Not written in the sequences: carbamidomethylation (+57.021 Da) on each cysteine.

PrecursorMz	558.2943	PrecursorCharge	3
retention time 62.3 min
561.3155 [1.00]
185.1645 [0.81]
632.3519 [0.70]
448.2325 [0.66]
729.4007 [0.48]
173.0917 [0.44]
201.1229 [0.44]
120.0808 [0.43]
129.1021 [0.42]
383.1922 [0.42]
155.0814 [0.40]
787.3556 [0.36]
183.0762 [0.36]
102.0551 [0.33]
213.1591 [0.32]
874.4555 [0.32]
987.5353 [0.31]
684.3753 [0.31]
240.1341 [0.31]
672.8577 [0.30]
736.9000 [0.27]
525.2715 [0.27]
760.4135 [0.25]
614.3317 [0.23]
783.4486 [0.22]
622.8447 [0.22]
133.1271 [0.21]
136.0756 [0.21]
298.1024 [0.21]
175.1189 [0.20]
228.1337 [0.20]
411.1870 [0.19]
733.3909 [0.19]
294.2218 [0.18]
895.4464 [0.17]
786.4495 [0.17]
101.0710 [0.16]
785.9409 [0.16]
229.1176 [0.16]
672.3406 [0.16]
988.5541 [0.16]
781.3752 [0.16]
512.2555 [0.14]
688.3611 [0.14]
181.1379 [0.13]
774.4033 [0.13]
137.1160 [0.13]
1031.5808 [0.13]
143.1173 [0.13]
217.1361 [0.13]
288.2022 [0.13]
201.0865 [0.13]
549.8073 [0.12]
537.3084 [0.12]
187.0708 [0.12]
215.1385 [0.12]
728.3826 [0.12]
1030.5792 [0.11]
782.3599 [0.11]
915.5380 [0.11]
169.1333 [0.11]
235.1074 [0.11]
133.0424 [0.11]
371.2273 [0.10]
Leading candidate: EADIEKLNQALCLR
Reliability: 99%
Alternatives: none found
PTMs: only the fixed ones
Calculated mass: 1671.8614 Da
Precursor mass error: -0.2 ppm
Protein's organism: Homo sapiens
Order not shown by the fragments: E1-A2, D3-I4, E5-K6
What each peak is:
| m/z | ion |
|---|---|
| 101.0710 | immonium Q |
| 102.0551 | a1 |
| 133.0424 | immonium C(cam) |
| 173.0917 | a2 |
| 175.1189 | y1 |
| 183.0762 | b2-H2O |
| 187.0708 | int(AD) |
| 201.0865 | b2 |
| 201.1229 | int(DI-CO) |
| 228.1337 | int(LN) |
| 229.1176 | int(DI) |
| 288.2022 | y2 |
| 298.1024 | b3-H2O |
| 371.2273 | int(IEK) |
| 411.1870 | b4-H2O |
| 448.2325 | y3 |
| 512.2555 | b9-H2O++ |
| 549.8073 | y9-NH3++ |
| 561.3155 | y4 |
| 614.3317 | y10-NH3++ |
| 622.8447 | y10++ |
| 632.3519 | y5 |
| 728.3826 | y12-NH3++ |
| 736.9000 | y12++ |
| 760.4135 | y6 |
| 874.4555 | y7 |
| 895.4464 | b8-H2O |
| 987.5353 | y8 |

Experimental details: Origin (species): Homo sapiens. The sample: extract: whole proteome; method: triplex SILAC (light/medium/heavy), basic reversed-phase fractionation, Q Exactive; silac mix: light lenalidomide 1 uM, medium lenalidomide 10 uM, heavy DMSO; fraction: 08. Enzyme: trypsin. Fragmentation | HCD.